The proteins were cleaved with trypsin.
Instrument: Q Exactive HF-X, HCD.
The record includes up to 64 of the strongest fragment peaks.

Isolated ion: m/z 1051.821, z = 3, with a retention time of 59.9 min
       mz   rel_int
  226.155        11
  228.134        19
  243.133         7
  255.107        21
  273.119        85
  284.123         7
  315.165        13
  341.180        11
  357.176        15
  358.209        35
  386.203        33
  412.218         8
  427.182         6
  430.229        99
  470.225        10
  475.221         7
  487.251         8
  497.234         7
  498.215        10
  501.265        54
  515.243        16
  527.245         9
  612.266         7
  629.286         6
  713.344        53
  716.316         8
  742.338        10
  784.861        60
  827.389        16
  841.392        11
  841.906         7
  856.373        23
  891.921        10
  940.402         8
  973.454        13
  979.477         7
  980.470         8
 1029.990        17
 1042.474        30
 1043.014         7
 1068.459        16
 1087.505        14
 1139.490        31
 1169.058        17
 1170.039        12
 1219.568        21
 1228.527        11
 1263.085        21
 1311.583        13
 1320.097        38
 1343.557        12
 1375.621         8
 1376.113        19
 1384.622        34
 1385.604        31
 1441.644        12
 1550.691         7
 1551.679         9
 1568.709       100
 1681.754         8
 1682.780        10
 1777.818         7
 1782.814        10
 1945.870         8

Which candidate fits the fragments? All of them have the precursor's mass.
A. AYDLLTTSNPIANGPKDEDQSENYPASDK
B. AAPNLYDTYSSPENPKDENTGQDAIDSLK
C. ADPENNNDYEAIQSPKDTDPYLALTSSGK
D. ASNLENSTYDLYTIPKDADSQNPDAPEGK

D; ASNLENSTYDLYTIPKDADSQNPDAPEGK. In terms of matched b and y ions, the counts are 1 for A, 0 for B, 1 for C and 26 for D.

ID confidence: 99%
Explained peaks:
1568.709  y15
430.229  y4
273.119  b3
784.861  y15 2+
501.265  y5
713.344  y7
1320.097  y24 2+
358.209  a4
1384.622  y25 2+
386.203  b4
1139.490  y11-H2O
1042.474  y10
1219.568  y22 2+
255.107  b3-H2O
1263.085  y23 2+
228.134  internal-NL
1376.113  y25-NH3 2+
1029.990  y19 2+
1169.058  y21 2+
827.389  y8
515.243  b5
357.176  y7 2+
1087.505  y20 2+
973.454  y18 2+
315.165  y3-H2O
1311.583  y24-NH3 2+
1343.557  y13
1228.527  y12
341.180  internal-PKD
226.155  internal-PK
841.392  y16 2+
498.215  b5-NH3
1782.814  y17
1682.780  b15
891.921  y17 2+
527.245  internal-PKDAD
1551.679  y15-NH3
1945.870  y18
412.218  y4-H2O
716.316  b7
1375.621  y25-H2O 2+
487.251  a5
612.266  b6-NH3
1550.691  y15-H2O
243.133  internal-LE
497.234  b5-H2O
284.123  internal-PDA
629.286  b6